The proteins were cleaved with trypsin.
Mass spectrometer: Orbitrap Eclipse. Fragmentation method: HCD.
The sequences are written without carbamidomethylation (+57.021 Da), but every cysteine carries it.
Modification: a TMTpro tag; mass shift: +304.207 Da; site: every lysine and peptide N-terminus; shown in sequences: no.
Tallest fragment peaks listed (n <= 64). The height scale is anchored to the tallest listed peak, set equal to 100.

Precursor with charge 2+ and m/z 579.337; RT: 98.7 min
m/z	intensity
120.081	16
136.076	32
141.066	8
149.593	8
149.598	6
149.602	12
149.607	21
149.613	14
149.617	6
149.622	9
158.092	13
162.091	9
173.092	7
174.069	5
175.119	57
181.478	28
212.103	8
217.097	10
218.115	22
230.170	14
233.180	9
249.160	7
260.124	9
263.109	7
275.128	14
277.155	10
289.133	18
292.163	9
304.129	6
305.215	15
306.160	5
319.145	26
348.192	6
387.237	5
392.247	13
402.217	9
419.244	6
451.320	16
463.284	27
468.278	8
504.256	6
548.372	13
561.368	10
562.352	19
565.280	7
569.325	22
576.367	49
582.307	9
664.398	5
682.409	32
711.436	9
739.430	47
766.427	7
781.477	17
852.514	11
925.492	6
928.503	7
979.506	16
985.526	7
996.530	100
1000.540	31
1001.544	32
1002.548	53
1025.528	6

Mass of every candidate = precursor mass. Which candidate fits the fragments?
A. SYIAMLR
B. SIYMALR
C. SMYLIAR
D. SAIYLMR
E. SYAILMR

D

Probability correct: 99%
Interpreted peaks:
136.076: Imm-Y
158.092: y1-17
175.119: y1
289.133: y2-17
305.215: intact tag
306.160: y2
348.192: internal AIY
392.247: b1
402.217: y3-17
419.244: y3
463.284: b2
548.372: a3
565.280: y4-17
576.367: b3
582.307: y4
711.436: a4
739.430: b4
766.427: y6
852.514: b5